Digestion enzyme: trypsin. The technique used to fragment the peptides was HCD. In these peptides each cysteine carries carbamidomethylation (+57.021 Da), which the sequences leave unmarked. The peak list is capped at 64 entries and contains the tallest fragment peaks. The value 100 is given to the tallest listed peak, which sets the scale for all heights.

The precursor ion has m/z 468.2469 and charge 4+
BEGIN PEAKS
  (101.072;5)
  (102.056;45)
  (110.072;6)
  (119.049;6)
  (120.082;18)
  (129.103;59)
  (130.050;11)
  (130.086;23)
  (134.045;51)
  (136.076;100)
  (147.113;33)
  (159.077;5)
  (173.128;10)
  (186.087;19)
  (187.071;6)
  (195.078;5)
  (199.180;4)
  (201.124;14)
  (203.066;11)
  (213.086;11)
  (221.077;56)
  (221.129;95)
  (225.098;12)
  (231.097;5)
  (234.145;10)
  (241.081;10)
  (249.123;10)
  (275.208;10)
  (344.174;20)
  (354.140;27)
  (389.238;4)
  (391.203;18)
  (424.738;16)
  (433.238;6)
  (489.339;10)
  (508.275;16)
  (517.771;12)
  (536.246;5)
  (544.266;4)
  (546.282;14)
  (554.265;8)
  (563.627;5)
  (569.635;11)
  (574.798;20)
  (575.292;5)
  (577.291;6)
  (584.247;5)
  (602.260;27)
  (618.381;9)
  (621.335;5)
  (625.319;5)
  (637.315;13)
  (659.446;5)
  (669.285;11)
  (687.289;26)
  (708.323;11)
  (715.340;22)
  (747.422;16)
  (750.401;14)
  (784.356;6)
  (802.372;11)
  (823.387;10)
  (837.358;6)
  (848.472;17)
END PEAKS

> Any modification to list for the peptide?
No modifications to list.

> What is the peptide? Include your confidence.
YTRISTGGGETEETLKK - 99%

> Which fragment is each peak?
- 102.056: Imm-E
- 129.103: y1-H2O
- 130.086: y1-NH3
- 136.076: Imm-Y
- 147.113: y1
- 275.208: y2
- 424.738: y7++
- 489.339: y4
- 517.771: y9++
- 546.282: y10++
- 569.635: y16+++
- 574.798: y11++
- 575.292: b16+++
- 618.381: y5
- 621.335: b5
- 625.319: y12++
- 747.422: y6
- 848.472: y7

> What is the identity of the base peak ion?
At m/z 136.076 the ion is Imm-Y, which denotes the immonium ion of tyrosine.